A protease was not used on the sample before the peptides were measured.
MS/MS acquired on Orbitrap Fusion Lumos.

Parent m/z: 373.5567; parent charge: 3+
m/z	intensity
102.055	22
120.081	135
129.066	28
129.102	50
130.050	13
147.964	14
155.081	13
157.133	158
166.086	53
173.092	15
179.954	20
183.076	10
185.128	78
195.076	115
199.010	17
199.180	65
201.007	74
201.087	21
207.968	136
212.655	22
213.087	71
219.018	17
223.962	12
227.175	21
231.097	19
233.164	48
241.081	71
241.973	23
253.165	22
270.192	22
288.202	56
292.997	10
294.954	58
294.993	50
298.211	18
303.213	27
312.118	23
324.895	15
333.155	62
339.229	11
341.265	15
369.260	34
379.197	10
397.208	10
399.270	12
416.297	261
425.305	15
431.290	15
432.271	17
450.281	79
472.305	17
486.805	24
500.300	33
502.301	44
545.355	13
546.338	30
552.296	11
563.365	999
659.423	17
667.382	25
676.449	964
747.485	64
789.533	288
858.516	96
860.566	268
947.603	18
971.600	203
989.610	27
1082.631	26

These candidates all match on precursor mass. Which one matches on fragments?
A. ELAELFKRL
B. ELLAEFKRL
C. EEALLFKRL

Option C. b and y ions matched: 5 for A, 4 for B and 7 for C.

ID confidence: 0.99
Interpreted peaks: {"y_4": 563.365, "y_5": 676.449, "y_6": 789.533, "y_7": 860.566, "y_3": 416.297, "y_8-H2O": 971.600, "int AL-CO": 157.133, "Imm-F": 120.081, "int AL": 185.128, "b_2-H2O": 241.081, "int LL-CO": 199.180, "y_2": 288.202, "y_4-NH3": 546.338, "y_8": 989.610, "b_3-H2O": 312.118, "y_2-H2O": 270.192, "a_1": 102.055, "int EA": 201.087, "int LL": 227.175, "a_2": 231.097, "int ALL": 298.211, "int FKR": 432.271, "y_5-NH3": 659.423, "int EA-CO": 173.092, "y_4-H2O": 545.355, "y_3-NH3": 399.270, "int EA-H2O": 183.076}